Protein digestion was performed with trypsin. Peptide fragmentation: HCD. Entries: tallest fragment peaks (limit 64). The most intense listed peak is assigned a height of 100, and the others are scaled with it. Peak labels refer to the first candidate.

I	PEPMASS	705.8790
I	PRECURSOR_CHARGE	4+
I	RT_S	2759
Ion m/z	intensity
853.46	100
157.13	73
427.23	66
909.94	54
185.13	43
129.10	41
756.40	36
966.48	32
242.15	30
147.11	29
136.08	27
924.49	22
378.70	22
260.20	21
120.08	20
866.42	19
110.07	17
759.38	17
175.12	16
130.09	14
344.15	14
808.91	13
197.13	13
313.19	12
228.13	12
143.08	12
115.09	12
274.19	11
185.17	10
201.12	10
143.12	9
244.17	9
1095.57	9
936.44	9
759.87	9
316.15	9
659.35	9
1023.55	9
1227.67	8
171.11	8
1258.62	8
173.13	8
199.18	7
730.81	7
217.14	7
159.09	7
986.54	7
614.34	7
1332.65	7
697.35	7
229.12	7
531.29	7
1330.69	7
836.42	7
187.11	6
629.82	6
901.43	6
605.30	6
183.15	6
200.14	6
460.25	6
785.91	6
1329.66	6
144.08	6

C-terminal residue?
That is arginine (R).

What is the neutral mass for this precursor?
Computed: 2819.487 Da. Method: (m/z − 1.00728) × 4.

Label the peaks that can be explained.
175.12  y1 +R
274.19  y2 +V
460.25  y4 +GE
531.29  y5 +A
659.35  y6 +Q
756.40  y7 +P
378.70  y7^2
853.46  y8 +P
427.23  y8^2
924.49  y9 +A
143.08  b2 +AA
242.15  b3 +V
313.19  b4 +A
605.30  b6 +YE
1227.67  b12
614.34  b12^2
785.91  b15^2 +VED
836.42  y8-NH3
115.09  a2
143.12  int(AV-CO)
171.11  int(AV)
200.14  int(VQ-CO)
201.12  int(VE-CO)
228.13  int(VQ)
229.12  int(VE)
344.15  int(VED)
136.08  immonium Y

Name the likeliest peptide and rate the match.
AAVAYEANKPLVVEDVQVAPPQAGEVR - 99%

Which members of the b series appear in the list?
b2, b3, b4, b6, b12 and b15.

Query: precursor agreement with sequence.
Error +1.8 ppm vs. calculated m/z 705.8777.

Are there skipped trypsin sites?
None present.

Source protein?
S-(hydroxymethyl)glutathione dehydrogenase (LOC123139708, A0A3B6PS43), residues 14 to 40; the same sequence is also encoded elsewhere (other genes: 3).